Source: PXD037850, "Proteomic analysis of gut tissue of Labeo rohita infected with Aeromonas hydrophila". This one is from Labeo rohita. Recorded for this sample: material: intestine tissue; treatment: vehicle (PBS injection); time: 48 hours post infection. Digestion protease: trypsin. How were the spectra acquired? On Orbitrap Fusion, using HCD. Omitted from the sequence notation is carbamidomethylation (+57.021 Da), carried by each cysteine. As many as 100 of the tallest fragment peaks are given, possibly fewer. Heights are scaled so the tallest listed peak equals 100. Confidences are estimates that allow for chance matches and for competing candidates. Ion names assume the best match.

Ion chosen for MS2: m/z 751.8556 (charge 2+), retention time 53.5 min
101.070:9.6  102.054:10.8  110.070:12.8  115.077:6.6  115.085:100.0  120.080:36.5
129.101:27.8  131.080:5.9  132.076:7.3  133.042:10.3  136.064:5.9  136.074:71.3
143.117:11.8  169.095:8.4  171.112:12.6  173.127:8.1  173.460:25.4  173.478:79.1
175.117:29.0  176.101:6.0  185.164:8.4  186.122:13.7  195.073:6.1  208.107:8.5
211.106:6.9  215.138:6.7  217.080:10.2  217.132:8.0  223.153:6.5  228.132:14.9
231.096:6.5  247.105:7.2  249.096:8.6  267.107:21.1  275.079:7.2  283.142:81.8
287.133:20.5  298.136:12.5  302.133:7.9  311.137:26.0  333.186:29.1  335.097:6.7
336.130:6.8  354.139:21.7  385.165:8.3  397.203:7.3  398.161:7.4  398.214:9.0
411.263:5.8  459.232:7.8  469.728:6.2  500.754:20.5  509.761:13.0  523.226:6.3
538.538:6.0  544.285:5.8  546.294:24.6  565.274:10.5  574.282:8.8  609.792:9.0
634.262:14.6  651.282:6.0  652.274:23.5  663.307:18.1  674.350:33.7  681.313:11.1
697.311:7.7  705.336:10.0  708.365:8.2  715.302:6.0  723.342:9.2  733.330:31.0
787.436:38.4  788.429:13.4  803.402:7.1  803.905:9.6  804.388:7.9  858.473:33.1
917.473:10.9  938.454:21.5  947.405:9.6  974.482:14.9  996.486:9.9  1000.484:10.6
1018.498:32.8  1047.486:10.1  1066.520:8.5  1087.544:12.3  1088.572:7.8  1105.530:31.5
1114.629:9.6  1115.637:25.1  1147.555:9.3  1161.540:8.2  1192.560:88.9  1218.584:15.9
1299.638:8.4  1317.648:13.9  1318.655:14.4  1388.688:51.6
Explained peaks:
imm. Q: 101.070
imm. F: 120.080
imm. C(cam): 133.042
imm. Y: 136.074
y1: 175.117
a2: 283.142
b2: 311.137
y3: 333.186
SSC internal: 335.097
b3: 398.161
y9-H2O++: 500.754
y9++: 509.761
y5: 546.294
y6: 674.350
y7: 787.436
y8: 858.473
y9-H2O: 1000.484
y9: 1018.498
y10: 1105.530
y11: 1192.560
ID: YFSSCALQNVSAR - 0.99
Modified residues: only the fixed ones; Monoisotopic mass: 1501.6984 Da; Precursor mass error: -1.1 ppm; Cleavages seen: 9 of 12; Order not fixed by the main ion series: Y1-F2, N9-V10, S11-A12